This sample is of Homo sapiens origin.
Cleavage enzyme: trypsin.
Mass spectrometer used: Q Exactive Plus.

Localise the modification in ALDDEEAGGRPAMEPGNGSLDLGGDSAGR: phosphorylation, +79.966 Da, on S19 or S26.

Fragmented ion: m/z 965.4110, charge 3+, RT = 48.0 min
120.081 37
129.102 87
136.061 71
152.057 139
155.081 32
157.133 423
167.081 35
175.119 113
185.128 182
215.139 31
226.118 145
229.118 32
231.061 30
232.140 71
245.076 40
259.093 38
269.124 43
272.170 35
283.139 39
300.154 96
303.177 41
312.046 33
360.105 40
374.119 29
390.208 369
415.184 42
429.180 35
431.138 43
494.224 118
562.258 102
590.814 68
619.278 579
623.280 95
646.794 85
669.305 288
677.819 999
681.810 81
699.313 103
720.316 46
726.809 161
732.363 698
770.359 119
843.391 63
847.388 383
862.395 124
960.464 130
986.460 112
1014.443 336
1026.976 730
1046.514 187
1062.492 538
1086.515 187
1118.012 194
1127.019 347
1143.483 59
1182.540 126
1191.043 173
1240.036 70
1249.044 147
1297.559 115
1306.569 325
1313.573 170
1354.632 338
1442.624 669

For y7 at 619.278, y8 at 732.363 and y9 at 847.388, S19 gives a match and placement on S26 gives none. Position of the modification: S19. Written out: ALDDEEAGGRPAMEPGNGS[Phospho]LDLGGDSAGR.

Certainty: almost certain
Matched peaks: 677.819: y15-98(2+); 1026.976: y22-98(2+); 732.363: y8; 1442.624: b14; 619.278: y7; 1062.492: y23-98(2+); 157.133: a2; 847.388: y9; 390.208: y4; 1127.019: y24-98(2+); 1354.632: y15-98; 1014.443: b10; 1306.569: y27-98(2+); 1118.012: b23-98(2+); 1086.515: y12-98; 185.128: b2; 1313.573: b13; 726.809: y15(2+); 1249.044: y26-98(2+); 960.464: y10; 1182.540: b12; 175.119: y1; 562.258: y6; 300.154: b3; 232.140: y2; 843.391: y18-98(2+); 269.124: internal PGN; 415.184: b4; 303.177: y3; 360.105: internal DDE; 245.076: internal DE; 259.093: internal EE; 429.180: internal PAME; 229.118: internal LD; 155.081: internal PG; 231.061: internal DD; 374.119: internal DEE